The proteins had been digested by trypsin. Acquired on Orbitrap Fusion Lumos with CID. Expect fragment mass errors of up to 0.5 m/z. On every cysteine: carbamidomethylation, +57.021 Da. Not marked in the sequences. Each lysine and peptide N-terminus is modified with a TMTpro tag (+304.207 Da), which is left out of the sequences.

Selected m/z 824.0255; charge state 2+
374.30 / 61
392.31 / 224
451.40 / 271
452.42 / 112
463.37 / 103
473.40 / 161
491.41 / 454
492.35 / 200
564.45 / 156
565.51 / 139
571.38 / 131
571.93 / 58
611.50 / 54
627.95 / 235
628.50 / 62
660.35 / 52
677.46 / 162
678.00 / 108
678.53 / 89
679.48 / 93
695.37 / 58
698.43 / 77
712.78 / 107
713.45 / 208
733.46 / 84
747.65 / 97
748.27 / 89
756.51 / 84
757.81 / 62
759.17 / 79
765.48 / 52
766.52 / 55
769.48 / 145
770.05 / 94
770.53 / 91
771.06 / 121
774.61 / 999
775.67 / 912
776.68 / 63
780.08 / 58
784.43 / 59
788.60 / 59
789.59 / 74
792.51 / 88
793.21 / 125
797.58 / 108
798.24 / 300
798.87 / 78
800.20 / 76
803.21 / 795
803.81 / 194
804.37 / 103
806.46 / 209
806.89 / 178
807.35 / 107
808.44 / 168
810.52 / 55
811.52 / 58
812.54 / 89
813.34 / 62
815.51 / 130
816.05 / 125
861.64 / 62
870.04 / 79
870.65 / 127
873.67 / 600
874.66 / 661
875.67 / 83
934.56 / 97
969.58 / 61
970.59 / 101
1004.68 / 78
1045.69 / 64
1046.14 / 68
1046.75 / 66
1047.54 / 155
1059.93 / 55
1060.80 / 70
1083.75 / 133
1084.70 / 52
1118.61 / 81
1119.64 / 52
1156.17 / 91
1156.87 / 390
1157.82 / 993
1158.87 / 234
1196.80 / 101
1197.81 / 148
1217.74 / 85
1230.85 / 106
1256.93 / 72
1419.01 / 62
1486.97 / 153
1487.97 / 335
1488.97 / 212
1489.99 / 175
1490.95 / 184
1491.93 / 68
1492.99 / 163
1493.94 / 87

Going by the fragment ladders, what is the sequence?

The neutral mass is 1646.036 Da for the 2+ precursor at m/z 824.0255.

Stepping through the y ions from the C-terminus, beginning from water plus a proton (19.018):
y1 451.40: +432.38 = K(+304.21)
y2 564.45: +113.05 = L/I
y3 677.46: +113.01 = L/I
y4 774.61: +97.15 = P
y5 873.67: +99.06 = V
y7 1156.87: +283.20 = a mass that would fit P + W
Intact peptide (MH+) less the final y ion: 490.17 = a mass that would fit W, or A + D, or E + G, or S + V, after taking off the terminal +304.21

b-ion ladder, read starting at the N-terminus, from a single proton (1.007):
b1 392.31: +391.30 = S with the terminal +304.21
b2 491.41: +99.10 = V
b? 970.59: +479.18 = a stretch of undetermined residues
b? 1083.75: +113.16 = L/I
b? 1196.80: +113.05 = L/I
Mass difference, last b ion to MH+ minus H2O: 432.23 = K(+304.21)

Sequence with mass gaps: SV(283.20 Da)VPLLK. Read L as L or I.

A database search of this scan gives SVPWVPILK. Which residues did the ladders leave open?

PW weighs 283.132, for the gap of 283.20.
Its calculated mass is 1646.042 Da, and the precursor gives 1646.036.

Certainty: 99%
Labelled peaks:
392.31	b1
451.40	y1
452.42	y1 iso1
463.37	a2
473.40	b2-18
491.41	b2
492.35	b2 iso1
564.45	y2
628.50	y8(2+)
677.46	y3
756.51	b4-18
774.61	y4
873.67	y5
970.59	b6
1083.75	b7
1084.70	b7 iso1
1156.87	y7
1196.80	b8